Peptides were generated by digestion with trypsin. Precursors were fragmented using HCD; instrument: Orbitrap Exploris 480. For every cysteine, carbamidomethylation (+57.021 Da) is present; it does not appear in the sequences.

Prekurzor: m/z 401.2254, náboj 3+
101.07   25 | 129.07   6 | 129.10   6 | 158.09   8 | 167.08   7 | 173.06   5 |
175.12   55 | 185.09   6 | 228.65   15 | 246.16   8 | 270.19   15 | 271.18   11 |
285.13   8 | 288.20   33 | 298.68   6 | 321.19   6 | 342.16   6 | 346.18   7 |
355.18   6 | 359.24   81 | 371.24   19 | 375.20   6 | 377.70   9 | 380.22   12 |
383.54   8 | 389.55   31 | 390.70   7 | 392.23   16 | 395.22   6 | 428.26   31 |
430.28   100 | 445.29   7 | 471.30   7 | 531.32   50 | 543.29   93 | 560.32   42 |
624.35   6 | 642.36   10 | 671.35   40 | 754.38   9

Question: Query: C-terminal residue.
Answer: Arginine (R).

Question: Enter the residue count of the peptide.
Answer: 11 residues long.

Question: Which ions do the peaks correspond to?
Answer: 101.07 Q immonium | 158.09 y_1-NH3 | 173.06 internal-GD | 175.12 y_1 | 270.19 b_2 | 271.18 y_2-NH3 | 288.20 y_2 | 321.19 y_6-H2O(2+) | 359.24 y_3 | 371.24 b_3 | 377.70 b_7-H2O(2+) | 395.22 p-H2O(3+) | 428.26 b_4 | 430.28 y_4 | 531.32 y_5 | 543.29 b_5 | 642.36 y_6-NH3 | 671.35 b_6 | 754.38 b_7-H2O

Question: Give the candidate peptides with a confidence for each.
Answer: RLTGDQTAALR - 99%

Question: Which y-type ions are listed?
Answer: y1, y2, y3, y4 and y5.